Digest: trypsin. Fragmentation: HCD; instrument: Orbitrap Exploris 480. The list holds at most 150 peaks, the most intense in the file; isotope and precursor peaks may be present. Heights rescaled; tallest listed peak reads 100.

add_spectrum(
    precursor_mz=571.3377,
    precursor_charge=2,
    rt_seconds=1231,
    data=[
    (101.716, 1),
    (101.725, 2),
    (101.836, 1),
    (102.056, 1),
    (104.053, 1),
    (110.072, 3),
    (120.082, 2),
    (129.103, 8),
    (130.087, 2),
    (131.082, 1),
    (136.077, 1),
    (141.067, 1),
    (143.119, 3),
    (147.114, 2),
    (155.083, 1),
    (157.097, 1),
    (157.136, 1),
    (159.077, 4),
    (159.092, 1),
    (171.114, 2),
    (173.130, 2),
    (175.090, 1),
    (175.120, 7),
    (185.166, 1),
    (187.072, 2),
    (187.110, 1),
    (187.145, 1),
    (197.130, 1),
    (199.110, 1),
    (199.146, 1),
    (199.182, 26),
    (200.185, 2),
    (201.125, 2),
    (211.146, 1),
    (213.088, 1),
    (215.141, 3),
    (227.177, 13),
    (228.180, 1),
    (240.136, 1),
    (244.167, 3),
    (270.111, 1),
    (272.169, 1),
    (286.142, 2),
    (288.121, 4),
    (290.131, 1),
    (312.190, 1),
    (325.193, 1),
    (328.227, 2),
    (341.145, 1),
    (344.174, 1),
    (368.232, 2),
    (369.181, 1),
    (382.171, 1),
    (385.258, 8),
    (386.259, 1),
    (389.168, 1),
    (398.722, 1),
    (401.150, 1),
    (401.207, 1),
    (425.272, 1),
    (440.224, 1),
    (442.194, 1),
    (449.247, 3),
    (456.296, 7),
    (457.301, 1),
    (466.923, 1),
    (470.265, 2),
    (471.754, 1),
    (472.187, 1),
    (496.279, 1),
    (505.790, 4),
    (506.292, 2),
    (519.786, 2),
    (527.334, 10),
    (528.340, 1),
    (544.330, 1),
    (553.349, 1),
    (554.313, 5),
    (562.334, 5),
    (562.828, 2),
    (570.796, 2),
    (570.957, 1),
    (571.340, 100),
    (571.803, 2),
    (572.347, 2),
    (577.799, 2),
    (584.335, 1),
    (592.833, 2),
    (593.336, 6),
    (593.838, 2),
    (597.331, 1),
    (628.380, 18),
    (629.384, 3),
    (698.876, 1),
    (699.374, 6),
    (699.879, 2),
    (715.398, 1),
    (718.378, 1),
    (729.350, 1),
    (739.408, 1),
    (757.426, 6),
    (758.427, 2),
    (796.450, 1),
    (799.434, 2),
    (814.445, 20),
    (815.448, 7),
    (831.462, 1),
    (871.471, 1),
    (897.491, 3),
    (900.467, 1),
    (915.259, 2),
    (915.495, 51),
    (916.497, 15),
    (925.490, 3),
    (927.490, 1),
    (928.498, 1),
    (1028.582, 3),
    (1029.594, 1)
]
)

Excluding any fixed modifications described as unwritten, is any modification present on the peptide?
No modifications to list.

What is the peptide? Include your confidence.
LLTGETAAPIR
Reliability: 99%
Also possible: none in contention

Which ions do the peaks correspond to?
E immonium 102.056; TG-28 internal 131.082; TG-18 internal 141.067; TG internal 159.077; y1 175.120; GE internal 187.072; LT-28 internal 187.145; LT-18 internal 197.130; a2 199.182; a2 isotope 200.185; PI internal 211.146; LT internal 215.141; b2 227.177; b2 isotope 228.180; AAP internal 240.136; TGE-18 internal 270.111; TGE internal 288.121; b3 328.227; y3-17 368.232; y3 385.258; y3 isotope 386.259; TGET internal 389.168; y8-18^2 398.722; LTGE internal 401.207; y9-18^2 449.247; y4 456.296; y4 isotope 457.301; b5-18 496.279; y10-18^2 505.790; y10-18^2 isotope 506.292; y5 527.334; y5 isotope 528.340; parent-18^2 562.334; parent-17^2 562.828; parent^2 571.340; b6-18 597.331; y6 628.380; y6 isotope 629.384; b8-18 739.408; y7 757.426; y7 isotope 758.427; y8 814.445; y8 isotope 815.448; y9-18 897.491; y9 915.495; y9 isotope 916.497; y10 1028.582

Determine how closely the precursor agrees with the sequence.
Calc. m/z 571.3324, error +9.3 ppm.

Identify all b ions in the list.
b2 and b3.